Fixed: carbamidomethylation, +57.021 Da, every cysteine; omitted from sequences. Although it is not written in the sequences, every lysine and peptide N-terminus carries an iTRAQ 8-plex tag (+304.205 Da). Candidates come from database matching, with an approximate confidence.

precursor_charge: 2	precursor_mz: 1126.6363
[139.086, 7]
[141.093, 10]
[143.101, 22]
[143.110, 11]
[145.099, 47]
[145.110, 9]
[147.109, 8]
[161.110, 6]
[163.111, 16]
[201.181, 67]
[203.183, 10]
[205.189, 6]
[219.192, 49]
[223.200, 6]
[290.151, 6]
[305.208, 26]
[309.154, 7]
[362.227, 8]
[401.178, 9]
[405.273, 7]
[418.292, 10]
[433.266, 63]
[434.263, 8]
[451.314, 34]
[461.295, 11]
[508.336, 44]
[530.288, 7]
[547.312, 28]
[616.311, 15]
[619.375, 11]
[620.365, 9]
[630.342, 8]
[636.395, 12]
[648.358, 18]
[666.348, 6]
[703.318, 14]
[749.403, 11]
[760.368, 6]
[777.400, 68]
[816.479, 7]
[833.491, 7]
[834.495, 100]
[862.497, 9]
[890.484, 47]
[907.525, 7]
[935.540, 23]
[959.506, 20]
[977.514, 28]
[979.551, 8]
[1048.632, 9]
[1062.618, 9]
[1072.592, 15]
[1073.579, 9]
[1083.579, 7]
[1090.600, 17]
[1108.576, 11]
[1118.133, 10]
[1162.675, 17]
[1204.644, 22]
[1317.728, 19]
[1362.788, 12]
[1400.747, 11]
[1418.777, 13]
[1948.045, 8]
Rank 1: QNTEISINLTPTQGK
Certainty: 99%
Could also be: none
Molecular formula: C83[13C]14H166N26[15N]2O32
Bond coverage: 13 of 14
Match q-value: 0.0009
Stretches of unproven order: P11-T12
Peak identities:
405.273,a1
433.266,b1
451.314,y1
508.336,y2
530.288,b2-NH3
547.312,b2
619.375,y3-NH3
620.365,a3
630.342,b3-H2O
636.395,y3
648.358,b3
749.403,a4
760.368,b4-NH3
777.400,b4
816.479,y5-H2O
834.495,y5
890.484,b5
935.540,y6
959.506,b6-H2O
977.514,b6
1048.632,y7
1072.592,b7-H2O
1073.579,b7-NH3
1090.600,b7
1118.133,p-NH3++
1162.675,y8
1204.644,b8
1317.728,b9
1362.788,y10
1400.747,b10-H2O
1418.777,b10

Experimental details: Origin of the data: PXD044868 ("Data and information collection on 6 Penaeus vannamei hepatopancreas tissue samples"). The material is from Penaeus vannamei. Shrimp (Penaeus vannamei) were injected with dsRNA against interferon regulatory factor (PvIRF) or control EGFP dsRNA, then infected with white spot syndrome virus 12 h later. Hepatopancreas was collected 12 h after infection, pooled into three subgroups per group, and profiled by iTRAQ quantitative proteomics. Experimental condition: material: hepatopancreas; treatment: white spot syndrome virus infection; time: 12 h post infection. Protease for the digest: trypsin. Acquisition instrument: Q Exactive HF.